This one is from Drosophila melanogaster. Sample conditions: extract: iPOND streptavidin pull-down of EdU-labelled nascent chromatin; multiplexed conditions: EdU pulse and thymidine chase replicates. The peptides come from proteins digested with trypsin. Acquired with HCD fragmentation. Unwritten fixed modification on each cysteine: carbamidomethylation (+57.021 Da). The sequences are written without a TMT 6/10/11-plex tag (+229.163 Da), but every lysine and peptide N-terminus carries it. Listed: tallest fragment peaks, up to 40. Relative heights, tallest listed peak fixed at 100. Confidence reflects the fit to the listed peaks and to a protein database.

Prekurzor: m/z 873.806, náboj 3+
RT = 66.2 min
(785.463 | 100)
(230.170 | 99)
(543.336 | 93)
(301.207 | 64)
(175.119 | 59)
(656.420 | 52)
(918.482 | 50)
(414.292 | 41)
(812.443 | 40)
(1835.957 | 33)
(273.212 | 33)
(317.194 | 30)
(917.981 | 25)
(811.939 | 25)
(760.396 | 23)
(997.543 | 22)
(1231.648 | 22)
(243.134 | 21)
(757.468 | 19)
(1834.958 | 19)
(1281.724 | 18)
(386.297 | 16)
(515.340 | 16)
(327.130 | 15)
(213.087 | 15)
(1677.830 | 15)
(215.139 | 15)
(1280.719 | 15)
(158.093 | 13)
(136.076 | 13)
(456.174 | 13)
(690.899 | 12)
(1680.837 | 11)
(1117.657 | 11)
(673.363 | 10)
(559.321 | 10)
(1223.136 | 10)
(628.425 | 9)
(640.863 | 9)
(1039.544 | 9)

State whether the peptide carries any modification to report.
No.

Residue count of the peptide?
19 residues.

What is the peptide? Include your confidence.
1) AIELEPDNEVYKSNLEAAR	99%

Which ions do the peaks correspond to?
136.076 → Imm-Y
158.093 → y1-NH3
175.119 → y1
213.087 → internal PD
215.139 → internal IE-CO
230.170 → cleaved tag
243.134 → internal IE
273.212 → a1
301.207 → b1
317.194 → y3
327.130 → internal PDN
386.297 → a2
414.292 → b2
456.174 → internal EPDN
515.340 → a3
543.336 → b3
559.321 → y5
628.425 → a4
640.863 → y9++
656.420 → b4
673.363 → y6
757.468 → a5
760.396 → y7
785.463 → b5
811.939 → y12++
812.443 → y12++ M+1
917.981 → y14++
918.482 → y14++ M+1
997.543 → b7
1117.657 → y8
1280.719 → y9
1281.724 → y9 M+1
1834.958 → y14
1835.957 → y14 M+1

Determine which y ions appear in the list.
y1, y3, y5, y6, y7, y8, y9, y12 and y14.

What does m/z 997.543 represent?
The peak at m/z 997.543 is the ion b7, which here means the first 7 residues (AIELEPD), charge 1+.

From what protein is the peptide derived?
LD24721p (Sgt, Q9VJD4), residues 210 to 228.

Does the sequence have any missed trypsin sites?
Uncut after K12; total 1.